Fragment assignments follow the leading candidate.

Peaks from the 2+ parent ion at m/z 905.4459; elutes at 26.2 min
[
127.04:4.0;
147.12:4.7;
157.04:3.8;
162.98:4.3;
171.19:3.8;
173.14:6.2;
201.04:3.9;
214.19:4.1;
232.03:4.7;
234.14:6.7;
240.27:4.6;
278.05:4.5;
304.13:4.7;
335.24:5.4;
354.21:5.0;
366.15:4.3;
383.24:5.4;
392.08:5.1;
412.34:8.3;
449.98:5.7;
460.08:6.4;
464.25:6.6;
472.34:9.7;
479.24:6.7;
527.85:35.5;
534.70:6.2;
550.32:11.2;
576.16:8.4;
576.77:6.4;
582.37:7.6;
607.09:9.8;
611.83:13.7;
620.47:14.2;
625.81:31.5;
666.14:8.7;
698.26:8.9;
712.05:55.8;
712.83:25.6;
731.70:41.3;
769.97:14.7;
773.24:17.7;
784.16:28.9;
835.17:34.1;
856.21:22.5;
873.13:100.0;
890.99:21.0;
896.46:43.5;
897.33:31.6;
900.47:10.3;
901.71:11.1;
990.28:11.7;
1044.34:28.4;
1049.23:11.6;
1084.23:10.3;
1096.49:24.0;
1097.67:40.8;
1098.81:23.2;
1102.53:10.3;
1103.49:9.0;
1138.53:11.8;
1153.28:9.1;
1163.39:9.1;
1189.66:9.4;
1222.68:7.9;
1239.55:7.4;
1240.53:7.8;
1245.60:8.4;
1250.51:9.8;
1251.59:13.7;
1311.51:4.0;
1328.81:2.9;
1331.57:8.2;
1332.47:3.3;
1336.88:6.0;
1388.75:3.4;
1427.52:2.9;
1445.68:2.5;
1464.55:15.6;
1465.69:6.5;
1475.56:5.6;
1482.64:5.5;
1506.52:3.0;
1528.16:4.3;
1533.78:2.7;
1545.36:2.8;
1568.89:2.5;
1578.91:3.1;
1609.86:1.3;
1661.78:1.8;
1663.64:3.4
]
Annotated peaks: 147.12 y1+ +K; 234.14 y2+ +S; 335.24 y3+ +T; 479.24 y5+ +GS; 550.32 y6+ +A; 412.34 y9++ +DSA; 1609.86 y16+; 201.04 b2+ +TV; 1102.53 b10+; 1189.66 b11+ +S; 1331.57 b13+ +AA; 1388.75 b14+ +G; 1475.56 b15+ +S; 1663.64 b17+ +TS; 173.14 a2+; 896.46 prec-H2O++; 1103.49 b10+ M+1; 1332.47 b13+ M+1
Rank 1: TVEELRSTADSAAGSTSK (0.99)
Elemental formula: C72H124N22O32
Explained intensity: 14%
Backbone bonds with an ion: 10 of 17
Taxon: Mus musculus
Neutral mass: 1808.877 Da

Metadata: Biological source: Mus musculus. Sample conditions: strain: Swiss; material: brain synaptic membrane fraction; time: postnatal day 15; extract: immunoprecipitation, on-bead tryptic digest. Digestion of the proteins employed trypsin. Peptides were fragmented with HCD and the spectra were recorded on Orbitrap Fusion Lumos. Fragments were measured at unit resolution, so match them within 0.5 m/z.